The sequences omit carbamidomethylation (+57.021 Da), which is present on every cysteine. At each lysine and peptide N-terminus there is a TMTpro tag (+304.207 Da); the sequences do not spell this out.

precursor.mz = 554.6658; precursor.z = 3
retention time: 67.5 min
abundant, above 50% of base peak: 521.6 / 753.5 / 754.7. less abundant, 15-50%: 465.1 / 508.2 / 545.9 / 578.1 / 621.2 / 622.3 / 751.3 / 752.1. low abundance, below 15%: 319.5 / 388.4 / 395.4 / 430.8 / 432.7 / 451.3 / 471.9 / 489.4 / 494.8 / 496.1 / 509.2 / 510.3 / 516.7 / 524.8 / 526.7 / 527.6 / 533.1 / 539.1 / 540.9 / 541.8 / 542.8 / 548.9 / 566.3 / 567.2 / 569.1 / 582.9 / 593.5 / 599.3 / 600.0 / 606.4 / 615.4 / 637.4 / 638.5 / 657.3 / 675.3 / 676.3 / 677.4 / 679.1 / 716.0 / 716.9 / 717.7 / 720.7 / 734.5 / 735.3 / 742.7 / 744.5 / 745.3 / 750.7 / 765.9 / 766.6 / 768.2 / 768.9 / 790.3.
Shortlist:
#1 CPLPRPWK: 90%
Calculated monoisotopic mass: 1660.9732 Da
Intensity explained: 8%
Source protein: Fructose-bisphosphate aldolase B (Aldob, Q91Y97)
What each peak is: 451.3 = y1 | 637.4 = y2 | 734.5 = y3 | 675.3 = b3 | 606.4 = b7^2 | 465.1 = b1 or b5^2

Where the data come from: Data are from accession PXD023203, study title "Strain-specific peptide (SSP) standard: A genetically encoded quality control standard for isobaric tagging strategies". organism=Mus musculus. Sample details: material: liver; mixed channels: liver from 8 mouse strains (129S1/SvImJ, A/J, C57BL/6J, CAST/EiJ, NOD/ShiLtJ, NZO/HlLtJ, PWK/PhJ, WSB/EiJ). Digest: trypsin. Spectra were recorded on Orbitrap Eclipse using CID fragmentation. The fragment scans are low resolution (about ±0.5 m/z).